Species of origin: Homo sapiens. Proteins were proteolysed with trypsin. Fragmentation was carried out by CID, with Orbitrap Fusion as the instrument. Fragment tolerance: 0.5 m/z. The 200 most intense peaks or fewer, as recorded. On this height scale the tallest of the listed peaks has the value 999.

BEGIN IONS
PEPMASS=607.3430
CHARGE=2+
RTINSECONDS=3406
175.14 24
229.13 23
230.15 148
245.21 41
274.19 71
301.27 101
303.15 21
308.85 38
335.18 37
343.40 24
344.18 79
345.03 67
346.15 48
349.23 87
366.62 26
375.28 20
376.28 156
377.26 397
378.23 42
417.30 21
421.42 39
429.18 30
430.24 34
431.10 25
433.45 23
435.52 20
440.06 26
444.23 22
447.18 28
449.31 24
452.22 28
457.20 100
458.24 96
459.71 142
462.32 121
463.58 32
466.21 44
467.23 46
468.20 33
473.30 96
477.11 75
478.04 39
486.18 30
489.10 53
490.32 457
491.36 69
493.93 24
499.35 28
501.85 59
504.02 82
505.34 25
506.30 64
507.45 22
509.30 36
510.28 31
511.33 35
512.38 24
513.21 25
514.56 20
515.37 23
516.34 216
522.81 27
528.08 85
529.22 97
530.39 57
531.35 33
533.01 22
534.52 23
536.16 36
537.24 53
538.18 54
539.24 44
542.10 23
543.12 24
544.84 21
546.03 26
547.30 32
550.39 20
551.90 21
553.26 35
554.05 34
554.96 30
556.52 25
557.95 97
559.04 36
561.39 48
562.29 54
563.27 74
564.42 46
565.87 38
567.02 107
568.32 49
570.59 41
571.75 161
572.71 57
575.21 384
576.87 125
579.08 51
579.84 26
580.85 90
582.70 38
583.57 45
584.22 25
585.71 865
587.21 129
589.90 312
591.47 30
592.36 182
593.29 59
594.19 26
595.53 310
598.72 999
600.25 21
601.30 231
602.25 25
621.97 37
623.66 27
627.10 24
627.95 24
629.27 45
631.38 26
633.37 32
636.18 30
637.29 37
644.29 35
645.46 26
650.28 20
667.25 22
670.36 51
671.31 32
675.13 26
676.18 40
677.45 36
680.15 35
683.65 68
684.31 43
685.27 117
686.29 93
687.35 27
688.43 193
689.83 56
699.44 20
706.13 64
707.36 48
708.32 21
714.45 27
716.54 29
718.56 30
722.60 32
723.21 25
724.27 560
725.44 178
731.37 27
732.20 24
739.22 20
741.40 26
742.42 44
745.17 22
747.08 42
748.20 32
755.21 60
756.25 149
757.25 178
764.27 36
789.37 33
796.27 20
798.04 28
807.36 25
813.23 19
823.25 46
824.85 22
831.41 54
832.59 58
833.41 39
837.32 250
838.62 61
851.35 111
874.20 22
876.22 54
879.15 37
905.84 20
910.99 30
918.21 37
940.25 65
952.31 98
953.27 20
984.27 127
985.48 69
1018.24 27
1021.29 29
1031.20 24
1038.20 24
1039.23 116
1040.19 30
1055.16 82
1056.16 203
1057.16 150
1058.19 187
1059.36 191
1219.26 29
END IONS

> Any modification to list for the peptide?
Yes, as follows: a TMT 6/10/11-plex tag on the N-terminus.

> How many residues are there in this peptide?
It has 8 residues.

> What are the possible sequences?
1) [TMT6plex]-FIPTYTSR (very high, 99%)

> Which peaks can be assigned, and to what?
175.14 y1, 349.23 a1, 377.26 b1, 378.23 b1 13C, 462.32 a2, 490.32 b2, 491.36 b2 13C, 587.21 b3, 598.72 precursor-18^2, 688.43 b4, 724.27 y6, 725.44 y6 13C, 837.32 y7, 851.35 b5, 952.31 b6, 953.27 b6 13C

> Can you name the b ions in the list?
b1, b2, b3, b4, b5 and b6.

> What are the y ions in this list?
y1, y6 and y7.